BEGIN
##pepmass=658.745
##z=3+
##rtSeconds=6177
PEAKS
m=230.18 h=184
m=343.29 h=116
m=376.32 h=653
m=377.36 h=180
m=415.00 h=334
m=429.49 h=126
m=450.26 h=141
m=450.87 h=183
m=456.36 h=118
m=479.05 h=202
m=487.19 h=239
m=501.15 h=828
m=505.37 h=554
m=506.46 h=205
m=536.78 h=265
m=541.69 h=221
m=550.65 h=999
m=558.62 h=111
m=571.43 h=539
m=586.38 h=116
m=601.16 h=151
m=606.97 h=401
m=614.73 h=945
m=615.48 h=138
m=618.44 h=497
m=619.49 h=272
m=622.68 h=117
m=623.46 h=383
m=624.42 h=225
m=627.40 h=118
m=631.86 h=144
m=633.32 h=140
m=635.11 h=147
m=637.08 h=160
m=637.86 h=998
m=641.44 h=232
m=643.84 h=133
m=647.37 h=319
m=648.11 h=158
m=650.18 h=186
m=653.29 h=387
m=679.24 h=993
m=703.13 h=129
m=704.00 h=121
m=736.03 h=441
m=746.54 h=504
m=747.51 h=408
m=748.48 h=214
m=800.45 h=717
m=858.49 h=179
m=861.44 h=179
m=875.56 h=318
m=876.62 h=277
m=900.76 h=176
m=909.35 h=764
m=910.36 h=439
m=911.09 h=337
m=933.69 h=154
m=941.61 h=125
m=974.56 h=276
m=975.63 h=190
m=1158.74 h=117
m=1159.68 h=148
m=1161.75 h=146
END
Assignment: (+229.16)-K(+229.16)LQATVQELQ(+0.98)K(+229.16)
Confidence in the match: 0.98
PTMs: a TMT 6/10/11-plex tag on the N-terminus, a TMT 6/10/11-plex tag on K1, deamidation on Q10 and a TMT 6/10/11-plex tag on K11
Share of listed intensity explained: 48%
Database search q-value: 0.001
Precursor neutral mass: 1973.213 Da
Order taken from the database: K1-L2
Identified fragments:
- y1, 376.32
- y1 iso1, 377.36
- b3^2+, 415.00
- b4^2+, 450.26
- b5^2+, 501.15
- y2, 505.37
- y2 iso1, 506.46
- b6^2+, 550.65
- b7^2+, 614.73
- y3, 618.44
- y9^2+, 637.86
- b8^2+, 679.24
- y4, 747.51
- y4 iso1, 748.48
- b10^2+, 800.45
- y5-17, 858.49
- y5, 875.56
- y6, 974.56
- y6 iso1, 975.63

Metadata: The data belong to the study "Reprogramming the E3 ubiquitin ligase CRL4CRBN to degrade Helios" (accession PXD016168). Origin (species): Homo sapiens. Digestion of the proteins employed trypsin. Instrument: Orbitrap Fusion Lumos (fragmentation by CID). MS2 resolution: low (0.5 m/z tolerance).